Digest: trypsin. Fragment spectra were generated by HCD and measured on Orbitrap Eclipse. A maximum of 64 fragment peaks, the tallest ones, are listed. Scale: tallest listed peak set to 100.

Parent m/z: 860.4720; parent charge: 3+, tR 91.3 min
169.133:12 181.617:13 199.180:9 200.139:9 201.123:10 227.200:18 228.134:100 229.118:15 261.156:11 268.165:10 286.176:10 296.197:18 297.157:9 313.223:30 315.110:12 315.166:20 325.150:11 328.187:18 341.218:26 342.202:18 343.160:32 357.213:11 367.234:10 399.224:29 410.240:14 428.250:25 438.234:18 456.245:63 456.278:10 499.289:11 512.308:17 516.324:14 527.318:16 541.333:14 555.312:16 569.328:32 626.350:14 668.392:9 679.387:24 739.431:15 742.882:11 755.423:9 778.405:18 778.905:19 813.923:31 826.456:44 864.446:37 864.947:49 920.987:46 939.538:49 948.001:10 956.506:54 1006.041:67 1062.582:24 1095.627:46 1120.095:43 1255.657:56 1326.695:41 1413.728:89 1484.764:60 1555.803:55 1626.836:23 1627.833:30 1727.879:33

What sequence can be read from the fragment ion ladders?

Precursor record: m/z 860.4720 | charge 3+ | neutral mass 2578.394 Da.

The y series is read from the C-terminus and starts from water plus a proton (19.018):
y2 261.156: +242.138 = a gap, perhaps E + L/I, or K + N
y4 516.324: +255.168 = a gap, perhaps R + V
y5 679.387: +163.063 = Y
y6 826.456: +147.069 = F
y7 939.538: +113.082 = L/I
y 1255.657: +316.119 = a gap, perhaps C(+57.02) + R
y 1326.695: +71.038 = A
y 1413.728: +87.033 = S
y 1555.803: +142.075 = tentatively A + A
y 1626.836: +71.033 = A
y 1727.879: +101.043 = T
MH+ exceeds the last y ion by 851.52, corresponding to unidentified residues

Take a proton (1.007) as the start and read the b series from the N-terminus:
b 228.134: +227.127 = a gap, perhaps A + R, or L/I + N, or Q + V
b 341.218: +113.084 = L/I
b 456.245: +115.027 = D
b 569.328: +113.083 = L/I
b 668.392: +99.064 = V
b 739.431: +71.039 = A
b 1095.627: +356.196 = unidentified residues
b 1484.764: +389.137 = unidentified residues

b 739.431 plus y 1727.879 differs from the neutral mass plus two protons by 113.10 = L/I
b 1095.627 plus y 1555.803 differs from the neutral mass plus two protons by 71.02 = A
b 1095.627 plus y 1413.728 differs from the neutral mass plus two protons by 71.05 = A
b 1484.764 plus y 1255.657 differs from the neutral mass plus two protons by 160.01 = C(+57.02)
b 1484.764 plus y 939.538 differs from the neutral mass plus two protons by 156.11 = a gap, perhaps R, or G + V

These singly charged ions give only part of the sequence: <227.127>LDLVALTAAASAC[+57.0215]<156.11>LFY<255.168><242.138>. Mass does not tell L from I, so L stands for either.

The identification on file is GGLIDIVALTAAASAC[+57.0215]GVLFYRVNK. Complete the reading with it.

GGL weighs 227.127, for the gap of 227.127.
GV weighs 156.090, for the gap of 156.11.
RV weighs 255.170, for the gap of 255.168.
NK weighs 242.138, for the gap of 242.138.
Peptide mass: 2578.394 Da (calculated).

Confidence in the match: almost certain
Ion assignments: 228.13 is b3+, 1413.73 is y12+, 1006.04 is y19++, 456.25 is b5+, 1484.76 is b16+, 1255.66 is y10+, 1555.80 is y14+, 956.51 is y18++, 864.95 is y16++ M+1, 939.54 is y7+, 920.99 is y17++, 1095.63 is b12+, 826.46 is y6+, 1120.10 is y21++, 1326.70 is y11+, 864.45 is y16++, 1727.88 is y16+, 569.33 is b6+, 813.92 is y15++, 1627.83 is y15+ M+1, 313.22 is a4+, 399.22 is internal GLID, 341.22 is b4+, 428.25 is a5+, 679.39 is y5+, 1062.58 is y20++, 1626.84 is y15+, 315.17 is internal TAAA, 778.91 is y14++ M+1, 328.19 is internal DIV, 438.23 is b5-H2O+, 342.20 is internal LID, 778.41 is y14++, 739.43 is b8+, 229.12 is internal ID, 541.33 is a6+, 516.32 is y4+, 357.21 is internal ALTA, 261.16 is y2+, 742.88 is y13++, 201.12 is internal ID-CO, 286.18 is internal ALT, 268.17 is internal ALT-H2O, 948.00 is y18-NH3++, 200.14 is a3+, 668.39 is b7+